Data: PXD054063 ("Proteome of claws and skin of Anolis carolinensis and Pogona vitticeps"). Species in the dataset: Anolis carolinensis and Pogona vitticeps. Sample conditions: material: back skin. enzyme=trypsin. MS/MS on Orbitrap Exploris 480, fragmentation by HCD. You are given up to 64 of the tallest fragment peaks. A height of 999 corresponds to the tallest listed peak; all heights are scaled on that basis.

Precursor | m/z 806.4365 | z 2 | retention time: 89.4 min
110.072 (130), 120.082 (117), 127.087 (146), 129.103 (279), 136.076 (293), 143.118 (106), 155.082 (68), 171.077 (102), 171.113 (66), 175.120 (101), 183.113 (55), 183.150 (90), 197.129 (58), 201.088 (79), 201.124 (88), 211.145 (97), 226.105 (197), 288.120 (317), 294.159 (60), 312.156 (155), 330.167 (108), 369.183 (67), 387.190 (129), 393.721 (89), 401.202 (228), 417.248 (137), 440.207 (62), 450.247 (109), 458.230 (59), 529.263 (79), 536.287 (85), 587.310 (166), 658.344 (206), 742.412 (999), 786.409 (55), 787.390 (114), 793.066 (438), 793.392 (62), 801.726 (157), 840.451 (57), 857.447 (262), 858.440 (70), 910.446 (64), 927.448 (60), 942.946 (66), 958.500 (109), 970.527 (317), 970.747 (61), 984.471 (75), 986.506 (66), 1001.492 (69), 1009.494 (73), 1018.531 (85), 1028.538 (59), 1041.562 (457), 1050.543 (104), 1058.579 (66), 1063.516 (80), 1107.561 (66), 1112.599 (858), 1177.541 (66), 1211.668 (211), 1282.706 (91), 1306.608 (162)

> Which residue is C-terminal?
It is arginine (R).

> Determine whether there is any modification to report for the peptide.
Negative.

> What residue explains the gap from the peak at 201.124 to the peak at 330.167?
Observed difference: 129.043. Matching residue: glutamate (E). Residue mass: 129.043.

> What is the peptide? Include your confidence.
ISEAVAALDPLDLER
ID confidence: almost certain, 99%

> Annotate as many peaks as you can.
175.120 [y1]; 417.248 [y3]; 742.412 [y6]; 857.447 [y7]; 970.527 [y8]; 1041.562 [y9]; 1112.599 [y10]; 1211.668 [y11]; 1282.706 [y12]; 201.124 [b2]; 330.167 [b3]; 401.202 [b4]; 183.113 [b2-H2O]; 312.156 [b3-H2O]; 143.118 [int(AV-CO)]; 171.113 [int(AV)]; 183.150 [int(PL-CO)]; 201.088 [int(EA)]; 211.145 [int(PL)]; 288.120 [int(SEA)]; 387.190 [int(SEAV)]

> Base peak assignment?
The ion observed at m/z 742.412 is y6. It represents the last 6 residues (PLDLER), charge 1+.

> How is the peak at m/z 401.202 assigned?
m/z 401.202 is b4: the first 4 residues (ISEA), charge 1+.

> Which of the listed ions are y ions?
y1, y3, y6, y7, y8, y9, y10, y11 and y12.